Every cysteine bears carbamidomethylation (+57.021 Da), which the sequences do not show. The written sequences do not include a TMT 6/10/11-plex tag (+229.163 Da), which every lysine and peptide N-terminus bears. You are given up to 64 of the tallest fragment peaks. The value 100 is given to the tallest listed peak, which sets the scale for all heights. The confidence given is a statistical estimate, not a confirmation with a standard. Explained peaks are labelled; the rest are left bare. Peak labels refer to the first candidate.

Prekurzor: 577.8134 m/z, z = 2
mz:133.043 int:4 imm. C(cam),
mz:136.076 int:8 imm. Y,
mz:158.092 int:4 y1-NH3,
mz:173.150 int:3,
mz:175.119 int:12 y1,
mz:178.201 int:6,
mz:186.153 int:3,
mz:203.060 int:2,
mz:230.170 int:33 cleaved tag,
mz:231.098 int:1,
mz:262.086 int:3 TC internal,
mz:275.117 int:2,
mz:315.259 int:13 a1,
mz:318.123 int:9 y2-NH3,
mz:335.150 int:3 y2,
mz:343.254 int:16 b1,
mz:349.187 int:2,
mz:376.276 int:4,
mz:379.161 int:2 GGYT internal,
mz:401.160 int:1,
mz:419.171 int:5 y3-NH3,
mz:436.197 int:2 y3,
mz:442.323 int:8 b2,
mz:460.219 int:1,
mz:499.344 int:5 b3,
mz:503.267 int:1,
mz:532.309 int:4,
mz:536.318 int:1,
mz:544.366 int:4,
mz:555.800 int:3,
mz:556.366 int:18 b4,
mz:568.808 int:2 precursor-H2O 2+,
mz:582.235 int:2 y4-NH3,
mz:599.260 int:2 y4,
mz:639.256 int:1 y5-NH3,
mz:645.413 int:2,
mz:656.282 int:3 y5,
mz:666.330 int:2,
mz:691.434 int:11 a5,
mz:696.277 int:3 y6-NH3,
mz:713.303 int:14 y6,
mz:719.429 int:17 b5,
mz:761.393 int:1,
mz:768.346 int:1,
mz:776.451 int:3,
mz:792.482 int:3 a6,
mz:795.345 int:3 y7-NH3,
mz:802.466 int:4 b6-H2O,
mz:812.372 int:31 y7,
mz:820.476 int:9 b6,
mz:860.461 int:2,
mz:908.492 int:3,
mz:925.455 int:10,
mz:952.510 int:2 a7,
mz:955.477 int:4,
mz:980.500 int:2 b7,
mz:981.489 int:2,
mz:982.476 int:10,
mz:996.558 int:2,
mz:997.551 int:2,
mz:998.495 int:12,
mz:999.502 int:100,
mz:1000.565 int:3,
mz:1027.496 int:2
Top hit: IVGGYTCR
Posterior probability: 0.99
Modified residues: only the fixed ones
Chemical formula: C47[13C]4H84N13[15N]O14S
Matched intensity: 56%
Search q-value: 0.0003
Measured neutral mass: 1153.612 Da
Order taken from the database: none

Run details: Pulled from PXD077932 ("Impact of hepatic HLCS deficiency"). The sample originates from Mus musculus. Recorded for this sample: run type: fraction series; material: liver; genotype: Hlcs floxed; time: 24 h fasted; tmt mix: eGFP-injected control and iCre-injected Hlcs liver knockout; fraction: 3. enzyme=trypsin. Run on Orbitrap Fusion Lumos, fragmented with HCD.